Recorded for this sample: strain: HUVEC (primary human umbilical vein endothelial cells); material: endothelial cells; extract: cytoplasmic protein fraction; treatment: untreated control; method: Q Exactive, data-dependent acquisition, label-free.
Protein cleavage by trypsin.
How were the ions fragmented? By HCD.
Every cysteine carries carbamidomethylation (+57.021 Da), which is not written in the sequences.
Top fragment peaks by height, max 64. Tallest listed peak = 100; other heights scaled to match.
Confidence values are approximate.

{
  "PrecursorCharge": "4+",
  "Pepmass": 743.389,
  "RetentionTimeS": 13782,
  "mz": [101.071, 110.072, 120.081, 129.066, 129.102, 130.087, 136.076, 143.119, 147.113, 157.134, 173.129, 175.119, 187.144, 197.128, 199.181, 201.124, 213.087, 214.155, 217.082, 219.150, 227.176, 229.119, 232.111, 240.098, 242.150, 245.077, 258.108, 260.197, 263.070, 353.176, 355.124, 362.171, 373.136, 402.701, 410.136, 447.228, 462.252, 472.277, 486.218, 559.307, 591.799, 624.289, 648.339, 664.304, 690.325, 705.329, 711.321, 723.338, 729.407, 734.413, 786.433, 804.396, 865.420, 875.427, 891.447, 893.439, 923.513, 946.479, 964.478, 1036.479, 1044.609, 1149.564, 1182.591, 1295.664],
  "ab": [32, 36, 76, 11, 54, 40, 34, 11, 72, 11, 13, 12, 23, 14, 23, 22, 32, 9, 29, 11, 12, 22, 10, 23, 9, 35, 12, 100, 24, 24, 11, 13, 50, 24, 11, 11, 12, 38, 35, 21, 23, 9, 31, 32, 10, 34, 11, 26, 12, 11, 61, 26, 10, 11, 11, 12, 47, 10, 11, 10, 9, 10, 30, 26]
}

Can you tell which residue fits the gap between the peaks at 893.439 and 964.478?
The peaks are 71.039 apart, matching alanine (A) with residue mass 71.037.

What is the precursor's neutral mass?
It is 2969.527 Da, since (m/z − 1.00728) × 4 gives that value.

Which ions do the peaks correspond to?
147.11 is y1, 260.20 is y2, 472.28 is y4, 559.31 is y5, 729.41 is y7, 786.43 is y8, 462.25 is y9(2+), 1182.59 is y11, 591.80 is y11(2+), 1295.66 is y12, 648.34 is y12(2+), 362.17 is b3, 723.34 is b6, 893.44 is b8, 964.48 is b9, 129.10 is y1-H2O, 130.09 is y1-NH3, 705.33 is b6-H2O, 804.40 is b7-H2O, 875.43 is b8-H2O, 946.48 is b9-H2O, 219.15 is a2, 173.13 is TV-CO internal, 199.18 is LI-CO internal, 201.12 is TV internal, 213.09 is PD internal, 214.16 is QI-CO internal, 217.08 is DE-CO internal, 227.18 is LI internal, 229.12 is ID internal, 240.10 is EQ-H2O internal, 242.15 is QI internal, 245.08 is DE internal, 258.11 is EQ internal, 263.07 is DM[Oxidation] internal, 355.12 is DEQ-H2O internal, 373.14 is DEQ internal, 410.14 is FDM[Oxidation] internal, 486.22 is IDEQ internal, 101.07 is Imm-Q, 110.07 is Imm-H, 120.08 is Imm-F

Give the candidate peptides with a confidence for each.
VFDM[Oxidation]LTVAALIDEQILCVHGGLSPDIK [0.99]

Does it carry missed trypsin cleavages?
Zero.